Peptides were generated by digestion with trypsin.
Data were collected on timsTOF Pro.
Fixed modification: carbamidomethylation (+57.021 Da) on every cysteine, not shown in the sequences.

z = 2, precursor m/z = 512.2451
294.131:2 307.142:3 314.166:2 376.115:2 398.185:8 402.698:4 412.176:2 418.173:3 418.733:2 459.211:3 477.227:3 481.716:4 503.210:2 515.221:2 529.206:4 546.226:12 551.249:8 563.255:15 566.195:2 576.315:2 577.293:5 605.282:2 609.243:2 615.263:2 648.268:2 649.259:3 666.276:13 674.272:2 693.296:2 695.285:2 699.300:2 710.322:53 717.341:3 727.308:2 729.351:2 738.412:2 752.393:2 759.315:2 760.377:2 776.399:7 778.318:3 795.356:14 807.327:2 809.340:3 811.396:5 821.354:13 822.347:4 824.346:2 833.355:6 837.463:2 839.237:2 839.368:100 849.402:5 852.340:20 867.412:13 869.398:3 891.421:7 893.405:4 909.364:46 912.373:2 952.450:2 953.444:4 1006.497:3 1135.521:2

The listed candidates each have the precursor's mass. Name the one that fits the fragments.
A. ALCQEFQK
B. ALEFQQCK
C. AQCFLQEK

Candidate B. The counts of b and y ions that match are 2 for A, 6 for B and 1 for C.

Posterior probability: 0.99
Annotation: 307.142 (y2) | 314.166 (b3) | 418.173 (y3-17) | 546.226 (y4-17) | 563.255 (y4) | 693.296 (y5-17) | 710.322 (y5) | 717.341 (b6) | 821.354 (y6-18) | 822.347 (y6-17) | 839.368 (y6) | 952.450 (y7)